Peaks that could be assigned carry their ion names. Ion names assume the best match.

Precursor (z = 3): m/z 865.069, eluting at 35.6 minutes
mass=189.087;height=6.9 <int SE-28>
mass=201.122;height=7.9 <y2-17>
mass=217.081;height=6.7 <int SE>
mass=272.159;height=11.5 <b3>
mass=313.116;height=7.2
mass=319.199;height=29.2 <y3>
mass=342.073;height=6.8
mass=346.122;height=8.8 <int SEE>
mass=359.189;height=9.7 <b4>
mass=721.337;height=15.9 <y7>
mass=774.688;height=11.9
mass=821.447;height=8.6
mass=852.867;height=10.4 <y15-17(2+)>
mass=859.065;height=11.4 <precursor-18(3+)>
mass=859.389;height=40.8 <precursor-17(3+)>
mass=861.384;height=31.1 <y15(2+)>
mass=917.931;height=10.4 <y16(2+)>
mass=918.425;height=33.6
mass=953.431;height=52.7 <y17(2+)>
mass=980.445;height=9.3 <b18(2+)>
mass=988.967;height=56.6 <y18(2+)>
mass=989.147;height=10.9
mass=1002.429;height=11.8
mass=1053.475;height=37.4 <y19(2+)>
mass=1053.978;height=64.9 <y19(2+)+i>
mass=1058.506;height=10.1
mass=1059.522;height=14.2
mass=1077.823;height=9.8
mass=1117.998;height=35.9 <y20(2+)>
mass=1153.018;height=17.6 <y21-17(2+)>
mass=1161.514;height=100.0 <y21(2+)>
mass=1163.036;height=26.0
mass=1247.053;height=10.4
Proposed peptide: TGISEEAAIEENKRNDDSEADTAK
Match confidence: fairly confident
Modifications: none
Share of listed intensity explained: 78%
Cleavages seen: 10 of 23
Source protein: Telomere-associated protein RIF1 (RIF1, Q5UIP0)
Protein positions: 1935-1958
Organism: Homo sapiens
Measured neutral mass: 2592.185 Da
Residues the ladder does not order: T1-I3, E10-D17, E19-D21, T22-K24

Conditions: The sample was taken from Homo sapiens. Sample details: strain: LoVo. Protein cleavage by trypsin. Fragmentation by HCD.